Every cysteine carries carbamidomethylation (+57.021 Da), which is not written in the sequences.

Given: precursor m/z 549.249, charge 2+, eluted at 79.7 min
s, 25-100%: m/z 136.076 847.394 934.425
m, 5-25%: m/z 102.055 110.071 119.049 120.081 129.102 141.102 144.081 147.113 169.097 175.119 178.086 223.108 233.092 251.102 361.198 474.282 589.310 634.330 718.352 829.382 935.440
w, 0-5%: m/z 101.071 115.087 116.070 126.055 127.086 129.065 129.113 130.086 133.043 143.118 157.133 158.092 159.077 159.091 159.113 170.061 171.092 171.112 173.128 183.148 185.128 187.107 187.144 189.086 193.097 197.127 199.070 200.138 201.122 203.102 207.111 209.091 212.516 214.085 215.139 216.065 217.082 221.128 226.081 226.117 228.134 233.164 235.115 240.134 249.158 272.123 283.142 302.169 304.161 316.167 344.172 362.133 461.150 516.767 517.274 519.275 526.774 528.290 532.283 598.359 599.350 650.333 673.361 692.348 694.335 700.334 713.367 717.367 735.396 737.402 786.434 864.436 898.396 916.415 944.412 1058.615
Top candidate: YSEEDIWR, confident
PTMs: none; Calculated monoisotopic mass: 1096.4825 Da; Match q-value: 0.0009; Taxon: Mus musculus; Measured neutral mass: 1096.483 Da; Order taken from the database: none
Identified fragments:
136.076 → imm(Y)
934.425 → y7
847.394 → y6
718.352 → y5
175.119 → y1
223.108 → a2
474.282 → y3
589.310 → y4
361.198 → y2
251.102 → b2
102.055 → imm(E)
233.092 → b2-H2O
829.382 → y6-H2O
217.082 → int(SE)
159.091 → imm(W)
189.086 → int(SE-CO)
916.415 → y7-H2O
344.172 → y2-NH3
158.092 → y1-NH3
362.133 → b3-H2O
199.070 → int(SE-H2O)
129.113 → imm(R)
461.150 → int(SEED)

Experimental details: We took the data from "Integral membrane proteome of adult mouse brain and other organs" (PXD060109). Sampled organism(s): Mus musculus. Conditions of this sample: genotype: wild type; material: lung; extract: integral membrane fraction (carbonate-extracted); time: adult. For digestion, trypsin was used.